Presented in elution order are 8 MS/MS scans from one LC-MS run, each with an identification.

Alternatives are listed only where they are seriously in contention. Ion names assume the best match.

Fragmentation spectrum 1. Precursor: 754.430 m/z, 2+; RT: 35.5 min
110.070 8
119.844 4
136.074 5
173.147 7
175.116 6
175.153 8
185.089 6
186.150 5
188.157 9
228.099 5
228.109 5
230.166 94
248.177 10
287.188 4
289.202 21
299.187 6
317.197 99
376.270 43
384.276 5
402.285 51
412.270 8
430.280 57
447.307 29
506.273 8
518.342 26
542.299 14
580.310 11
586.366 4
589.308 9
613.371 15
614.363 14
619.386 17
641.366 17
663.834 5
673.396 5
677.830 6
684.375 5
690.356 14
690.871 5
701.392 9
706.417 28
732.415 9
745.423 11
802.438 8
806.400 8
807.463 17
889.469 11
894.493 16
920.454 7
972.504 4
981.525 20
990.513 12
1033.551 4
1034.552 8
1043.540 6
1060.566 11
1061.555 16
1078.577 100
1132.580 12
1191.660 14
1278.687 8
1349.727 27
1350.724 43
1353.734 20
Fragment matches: y(1) +K(tmt) = 376.270 | y(2) +A = 447.307 | y(3) +A = 518.342 | y(4) +T = 619.386 | y(5) +S = 706.417 | y(6) +T = 807.463 | y(7) +S = 894.493 | y(8) +S = 981.525 | y(9) +P = 1078.577 | y(10) +L = 1191.660 | b(1) +(tmt)-S = 317.197 | b(2) +L = 430.280 | b(4) +PS = 614.363 | b(5) +S = 701.392 | b(6) +T = 802.438 | b(7) +S = 889.469 | b(8) +T = 990.513 | b(9) +A = 1061.555 | b(10) +A = 1132.580 | y(9)-H2O = 1060.566 | b(2)-H2O = 412.270 | b(8)-H2O = 972.504 | b(9)-H2O = 1043.540 | a(1) = 289.202 | a(2) = 402.285 | a(4) = 586.366 | a(5) = 673.396 | a(9) = 1033.551 | parent-H2O²⁺ = 745.423 | int PS = 185.089 | cleaved tag = 230.166
Likeliest peptide: (tmt)-SLPSSTSTAAK(tmt)
ID confidence: almost certain
Other candidates: none in contention
Measured neutral mass: 1506.845 Da

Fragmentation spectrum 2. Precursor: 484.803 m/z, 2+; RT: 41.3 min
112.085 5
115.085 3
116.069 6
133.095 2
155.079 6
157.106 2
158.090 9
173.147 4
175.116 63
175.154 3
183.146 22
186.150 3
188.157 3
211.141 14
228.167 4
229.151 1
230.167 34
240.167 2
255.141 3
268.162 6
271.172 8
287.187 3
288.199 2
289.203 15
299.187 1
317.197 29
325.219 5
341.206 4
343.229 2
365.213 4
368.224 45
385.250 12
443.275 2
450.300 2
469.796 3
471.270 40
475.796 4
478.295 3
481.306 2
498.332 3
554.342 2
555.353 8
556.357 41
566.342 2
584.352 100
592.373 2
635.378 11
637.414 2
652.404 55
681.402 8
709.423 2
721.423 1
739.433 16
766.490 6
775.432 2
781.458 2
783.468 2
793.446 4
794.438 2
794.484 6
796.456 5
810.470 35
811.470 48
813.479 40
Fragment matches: y(1) +R = 175.116 | y(2) +L = 288.199 | y(3) +P = 385.250 | y(4) +L = 498.332 | y(5) +G = 555.353 | y(6) +P = 652.404 | b(1) +(tmt)-S = 317.197 | b(3) +PG = 471.270 | b(4) +L = 584.352 | b(5) +P = 681.402 | b(6) +L = 794.484 | y(1)-H2O = 157.106 | y(1)-NH3 = 158.090 | y(2)-NH3 = 271.172 | y(3)-NH3 = 368.224 | y(4)-NH3 = 481.306 | y(6)-NH3 = 635.378 | b(4)-H2O = 566.342 | a(1) = 289.203 | a(3) = 443.275 | a(4) = 556.357 | a(6) = 766.490 | parent-H2O²⁺ = 475.796 | int PG = 155.079 | int LP-CO = 183.146 | int LP = 211.141 | int PGL = 268.162 | int PGLP = 365.213 | int PGLPL = 478.295 | imm(R-NH3) = 112.085 | cleaved tag = 230.167
Likeliest peptide: (tmt)-SPGLPLR
ID confidence: highly likely
Other candidates: (tmt)-SPGLPIR [less likely]
These differ only by I and L, which have the same mass.
Measured neutral mass: 967.591 Da

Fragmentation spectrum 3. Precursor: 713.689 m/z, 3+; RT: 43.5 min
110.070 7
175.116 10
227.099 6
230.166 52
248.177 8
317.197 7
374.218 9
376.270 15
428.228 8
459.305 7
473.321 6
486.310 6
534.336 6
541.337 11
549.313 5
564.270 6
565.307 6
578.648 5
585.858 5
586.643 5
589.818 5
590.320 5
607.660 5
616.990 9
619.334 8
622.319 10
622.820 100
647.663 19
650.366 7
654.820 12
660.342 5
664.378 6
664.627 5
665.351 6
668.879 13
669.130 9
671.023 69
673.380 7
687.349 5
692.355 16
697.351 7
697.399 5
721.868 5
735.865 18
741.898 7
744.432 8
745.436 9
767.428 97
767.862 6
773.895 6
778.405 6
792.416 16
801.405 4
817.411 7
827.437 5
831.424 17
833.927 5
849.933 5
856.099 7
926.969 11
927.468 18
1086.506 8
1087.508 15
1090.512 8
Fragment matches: y(1) +R = 175.116 | y(7) = 831.424 | y(11)²⁺ = 773.895 | b(7)²⁺ = 654.820 | b(9)²⁺ +PE = 767.862 | y(5)-CH4SO = 541.337 | y(7)-CH4SO = 767.428 | y(11)-CH4SO²⁺ = 741.898 | b(2)-CH4SO = 428.228 | parent-CH4SO³⁺ = 692.355 | cleaved tag = 230.166
Likeliest peptide: (tmt)-M(ox)DTNK(tmt)EDPELM(ox)LGR
ID confidence: highly likely
Other candidates: none in contention
Measured neutral mass: 2138.045 Da

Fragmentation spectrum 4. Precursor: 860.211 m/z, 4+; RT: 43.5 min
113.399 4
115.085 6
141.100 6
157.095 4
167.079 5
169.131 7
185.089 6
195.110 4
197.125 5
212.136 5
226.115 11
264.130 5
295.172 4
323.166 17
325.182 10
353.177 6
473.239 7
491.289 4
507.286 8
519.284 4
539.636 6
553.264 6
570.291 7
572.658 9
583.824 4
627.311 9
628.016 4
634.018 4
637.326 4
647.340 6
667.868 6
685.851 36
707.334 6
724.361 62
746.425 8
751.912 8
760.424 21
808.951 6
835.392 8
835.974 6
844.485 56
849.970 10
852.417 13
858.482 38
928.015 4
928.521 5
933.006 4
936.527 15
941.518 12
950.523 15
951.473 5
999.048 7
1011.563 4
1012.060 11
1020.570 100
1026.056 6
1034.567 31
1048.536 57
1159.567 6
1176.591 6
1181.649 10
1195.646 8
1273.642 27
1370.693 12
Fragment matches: y(5) = 473.239 | y(6) +P = 570.291 | y(7) +G = 627.311 | y(8) +P = 724.361 | y(9) +Q = 852.417 | y(11) +PV = 1048.536 | y(12) +Q = 1176.591 | y(13) +P = 1273.642 | y(13)²⁺ = 637.326 | y(14) +P = 1370.693 | y(14)²⁺ = 685.851 | b(13)²⁺ = 760.424 | b(13)³⁺ = 507.286 | b(14)²⁺ +P = 808.951 | b(14)³⁺ = 539.636 | b(15)²⁺ +V = 858.482 | b(15)³⁺ = 572.658 | b(17)²⁺ +PS = 950.523 | b(17)³⁺ = 634.018 | b(18)²⁺ +P = 999.048 | b(19)²⁺ +A = 1034.567 | b(22)²⁺ +PPQ = 1195.646 | y(6)-NH3 = 553.264 | y(8)-NH3 = 707.334 | y(9)-NH3 = 835.392 | y(12)-NH3 = 1159.567 | b(9)-NH3²⁺ = 583.824 | b(11)-NH3²⁺ = 667.868 | b(13)-NH3²⁺ = 751.912 | b(15)-NH3²⁺ = 849.970 | b(17)-H2O²⁺ = 941.518 | b(19)-NH3²⁺ = 1026.056 | int PS-CO = 157.095 | int PS-H2O = 167.079 | int PV-CO = 169.131 | int PS = 185.089 | int PP = 195.110 | int PV = 197.125 | int PQ = 226.115 | int PPQ = 323.166 | int QPV = 325.182 | int PSPA = 353.177 | int PPQPV = 519.284 | int PPQPVQ = 647.340
Likeliest peptide: (tmt)-RANSVQAARPAPAPVPSPAPPQPVQPGPPGGSR
ID confidence: highly likely
Other candidates: none in contention
Measured neutral mass: 3436.815 Da

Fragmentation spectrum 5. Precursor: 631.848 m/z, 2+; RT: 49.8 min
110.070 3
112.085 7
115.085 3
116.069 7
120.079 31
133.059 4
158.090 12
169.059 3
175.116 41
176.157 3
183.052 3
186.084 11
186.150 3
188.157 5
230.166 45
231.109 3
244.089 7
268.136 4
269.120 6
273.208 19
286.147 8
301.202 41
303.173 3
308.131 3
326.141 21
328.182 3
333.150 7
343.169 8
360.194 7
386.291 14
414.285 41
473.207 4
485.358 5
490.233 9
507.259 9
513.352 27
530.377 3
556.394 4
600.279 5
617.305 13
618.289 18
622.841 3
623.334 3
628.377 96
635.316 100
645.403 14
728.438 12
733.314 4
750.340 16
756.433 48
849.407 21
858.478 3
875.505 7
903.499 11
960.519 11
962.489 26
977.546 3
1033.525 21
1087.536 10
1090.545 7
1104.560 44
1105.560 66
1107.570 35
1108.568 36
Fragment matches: y(1) +R = 175.116 | y(2) +Q = 303.173 | y(3) +G = 360.194 | y(4) +F = 507.259 | y(5) +Q = 635.316 | y(6) +D = 750.340 | y(7) +V = 849.407 | y(8) +I = 962.489 | b(1) +(tmt)-A = 301.202 | b(2) +I = 414.285 | b(3) +V = 513.352 | b(4) +D = 628.377 | b(5) +Q = 756.433 | b(6) +F = 903.499 | b(7) +G = 960.519 | y(1)-NH3 = 158.090 | y(2)-NH3 = 286.147 | y(3)-NH3 = 343.169 | y(4)-NH3 = 490.233 | y(5)-NH3 = 618.289 | y(6)-NH3 = 733.314 | a(1) = 273.208 | a(2) = 386.291 | a(3) = 485.358 | a(5) = 728.438 | a(6) = 875.505 | parent-H2O²⁺ = 622.841 | parent-NH3²⁺ = 623.334 | int GQ = 186.084 | int DQ = 244.089 | int IVD = 328.182 | int QFG = 333.150 | imm(R-NH3) = 112.085 | imm(F) = 120.079 | cleaved tag = 230.166
Likeliest peptide: (tmt)-AIVDQFGQR
ID confidence: almost certain
Other candidates: none in contention
Measured neutral mass: 1261.681 Da

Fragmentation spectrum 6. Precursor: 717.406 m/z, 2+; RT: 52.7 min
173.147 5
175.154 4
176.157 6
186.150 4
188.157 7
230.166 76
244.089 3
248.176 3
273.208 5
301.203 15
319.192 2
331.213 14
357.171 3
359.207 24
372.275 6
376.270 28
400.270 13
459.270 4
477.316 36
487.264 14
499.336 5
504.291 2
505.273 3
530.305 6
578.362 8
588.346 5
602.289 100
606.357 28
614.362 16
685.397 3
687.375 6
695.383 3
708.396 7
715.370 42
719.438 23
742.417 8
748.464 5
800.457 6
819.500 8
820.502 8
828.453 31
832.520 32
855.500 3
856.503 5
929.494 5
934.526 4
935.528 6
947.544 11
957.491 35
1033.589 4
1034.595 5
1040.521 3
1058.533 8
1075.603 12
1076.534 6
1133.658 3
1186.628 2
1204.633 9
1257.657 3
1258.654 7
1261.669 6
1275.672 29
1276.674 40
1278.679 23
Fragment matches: y(1) +K(tmt) = 376.270 | y(2) +T = 477.316 | y(3) +E = 606.357 | y(4) +L = 719.438 | y(5) +L = 832.520 | y(6) +D = 947.544 | y(7) +Q = 1075.603 | b(1) +(tmt)-E = 359.207 | b(2) +Q = 487.264 | b(3) +D = 602.289 | b(4) +L = 715.370 | b(5) +L = 828.453 | b(6) +E = 957.491 | b(7) +T = 1058.533 | y(3)-H2O = 588.346 | b(7)-H2O = 1040.521 | a(1) = 331.213 | a(2) = 459.270 | a(4) = 687.375 | a(5) = 800.457 | a(6) = 929.494 | parent-H2O²⁺ = 708.396 | int QD = 244.089 | int QDL = 357.171 | cleaved tag = 230.166
Likeliest peptide: (tmt)-EQDLLETK(tmt)
ID confidence: almost certain
Other candidates: none in contention
Measured neutral mass: 1432.797 Da

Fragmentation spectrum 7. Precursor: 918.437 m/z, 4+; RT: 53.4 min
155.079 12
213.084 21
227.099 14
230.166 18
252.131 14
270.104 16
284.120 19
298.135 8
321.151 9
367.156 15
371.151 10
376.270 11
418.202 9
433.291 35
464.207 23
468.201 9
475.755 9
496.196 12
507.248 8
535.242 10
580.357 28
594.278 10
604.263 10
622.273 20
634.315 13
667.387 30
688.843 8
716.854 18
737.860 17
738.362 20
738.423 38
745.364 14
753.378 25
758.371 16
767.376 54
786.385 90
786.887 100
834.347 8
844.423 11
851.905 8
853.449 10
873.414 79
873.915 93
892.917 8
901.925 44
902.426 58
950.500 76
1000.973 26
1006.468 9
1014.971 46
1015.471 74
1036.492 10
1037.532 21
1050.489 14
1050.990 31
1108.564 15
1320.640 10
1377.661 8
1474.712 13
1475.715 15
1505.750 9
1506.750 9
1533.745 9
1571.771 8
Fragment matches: y(1) +K(tmt) = 376.270 | y(2) +G = 433.291 | y(3) +F = 580.357 | y(4) +S = 667.387 | y(5) +A = 738.423 | y(6) +D = 853.449 | y(7) +P = 950.500 | y(7)²⁺ = 475.755 | y(8) +S = 1037.532 | y(9) +A = 1108.564 | y(11) +PD = 1320.640 | y(12) +G = 1377.661 | y(13) +P = 1474.712 | y(13)²⁺ = 737.860 | y(14) +P = 1571.771 | y(14)²⁺ = 786.385 | b(4) = 634.315 | b(13)²⁺ = 716.854 | b(14) +T = 1533.745 | b(14)²⁺ = 767.376 | b(16)²⁺ +PD = 873.414 | b(17)²⁺ +G = 901.925 | b(19)²⁺ +PE = 1014.971 | b(20)²⁺ +A = 1050.489 | b(6)-NH3 = 844.423 | b(14)-H2O²⁺ = 758.371 | b(17)-H2O²⁺ = 892.917 | b(19)-NH3²⁺ = 1006.468 | a(14) = 1505.750 | int PG = 155.079 | int PD = 213.084 | int PE = 227.099 | int PPG = 252.131 | int PDG = 270.104 | int GPE = 284.120 | int PEA = 298.135 | int PDGP = 367.156 | int GTPD = 371.151 | int PPGPD = 464.207 | int PDASP = 468.201 | int PDGPE = 496.196 | int PPGPDA = 535.242 | cleaved tag = 230.166 | y(13)²⁺ iso1 = 738.362 | y(14)²⁺ iso1 = 786.887 | b(16)²⁺ iso1 = 873.915 | b(17)²⁺ iso1 = 902.426 | b(19)²⁺ iso1 = 1015.471 | b(20)²⁺ iso1 = 1050.990 | y(13) iso1 = 1475.715 | a(14) iso1 = 1506.750
Likeliest peptide: (tmt)-SSTEARPGTSTAGTPDGPEAPPGPDASPDASFGK(tmt)
ID confidence: almost certain
Other candidates: none in contention
Measured neutral mass: 3669.719 Da

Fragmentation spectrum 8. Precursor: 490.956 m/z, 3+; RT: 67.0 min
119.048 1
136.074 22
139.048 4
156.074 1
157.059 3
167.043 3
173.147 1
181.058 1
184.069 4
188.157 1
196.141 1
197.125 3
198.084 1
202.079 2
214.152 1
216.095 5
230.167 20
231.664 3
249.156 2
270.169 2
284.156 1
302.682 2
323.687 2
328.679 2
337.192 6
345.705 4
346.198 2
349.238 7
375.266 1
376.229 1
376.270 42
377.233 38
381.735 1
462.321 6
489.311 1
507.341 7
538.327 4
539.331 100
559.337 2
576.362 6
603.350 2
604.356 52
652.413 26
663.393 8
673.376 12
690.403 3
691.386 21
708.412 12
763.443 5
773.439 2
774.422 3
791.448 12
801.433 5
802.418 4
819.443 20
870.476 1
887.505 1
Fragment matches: y(1) +K(tmt) = 376.270 | y(2) +Y = 539.331 | y(2)²⁺ = 270.169 | y(3) +I = 652.413 | b(1) +(tmt)-F = 377.233 | b(3) +LN = 604.356 | b(4) +S = 691.386 | b(5) +Q = 819.443 | y(4)-NH3 = 763.443 | b(4)-H2O = 673.376 | b(5)-H2O = 801.433 | b(5)-NH3 = 802.418 | a(1) = 349.238 | a(2) = 462.321 | a(3) = 576.362 | a(4) = 663.393 | a(5) = 791.448 | int NS-H2O = 184.069 | int SQ-H2O = 198.084 | int NS = 202.079 | int SQ = 216.095 | imm(Y) = 136.074 | cleaved tag = 230.167
Likeliest peptide: (tmt)-FLNSQIYK(tmt)
ID confidence: almost certain
Other candidates: none in contention
Measured neutral mass: 1469.846 Da

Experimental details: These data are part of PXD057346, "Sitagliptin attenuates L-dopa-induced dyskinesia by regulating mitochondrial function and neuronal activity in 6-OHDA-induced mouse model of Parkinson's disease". Organism of origin: Mus musculus. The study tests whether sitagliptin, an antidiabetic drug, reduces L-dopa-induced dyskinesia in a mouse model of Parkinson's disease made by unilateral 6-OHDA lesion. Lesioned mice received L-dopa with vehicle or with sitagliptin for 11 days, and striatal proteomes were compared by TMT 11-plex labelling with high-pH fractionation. The protease used was trypsin. MS instrument: Orbitrap Exploris 240 | fragmentation: HCD.